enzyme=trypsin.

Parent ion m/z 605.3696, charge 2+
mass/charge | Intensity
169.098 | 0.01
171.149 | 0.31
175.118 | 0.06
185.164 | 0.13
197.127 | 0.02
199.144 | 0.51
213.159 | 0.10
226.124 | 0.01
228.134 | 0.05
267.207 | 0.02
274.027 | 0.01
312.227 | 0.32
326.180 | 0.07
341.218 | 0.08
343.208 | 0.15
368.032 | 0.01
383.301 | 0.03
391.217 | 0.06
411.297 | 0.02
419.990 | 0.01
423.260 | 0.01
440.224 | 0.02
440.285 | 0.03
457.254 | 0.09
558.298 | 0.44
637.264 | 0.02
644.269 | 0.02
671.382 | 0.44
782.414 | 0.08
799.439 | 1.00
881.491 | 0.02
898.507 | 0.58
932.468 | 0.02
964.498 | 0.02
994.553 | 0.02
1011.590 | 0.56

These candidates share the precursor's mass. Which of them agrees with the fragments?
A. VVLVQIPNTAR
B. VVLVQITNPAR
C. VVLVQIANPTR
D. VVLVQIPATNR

B = VVLVQITNPAR. Matched ions (b and y): 9 for A, 11 for B, 9 for C and 9 for D.

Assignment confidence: 99%
Peak labels: 169.10 = PA internal, 171.15 = a2, 175.12 = y1, 185.16 = VL-CO internal, 199.14 = b2, 213.16 = VL internal, 228.13 = VQ internal, 312.23 = b3, 326.18 = y3-NH3, 341.22 = LVQ internal, 343.21 = y3, 383.30 = a4, 391.22 = y7-H2O(2+), 411.30 = b4, 440.22 = y4-NH3, 440.29 = VLVQ internal, 457.25 = y4, 558.30 = y5, 671.38 = y6, 782.41 = y7-NH3, 799.44 = y7, 898.51 = y8, 1011.59 = y9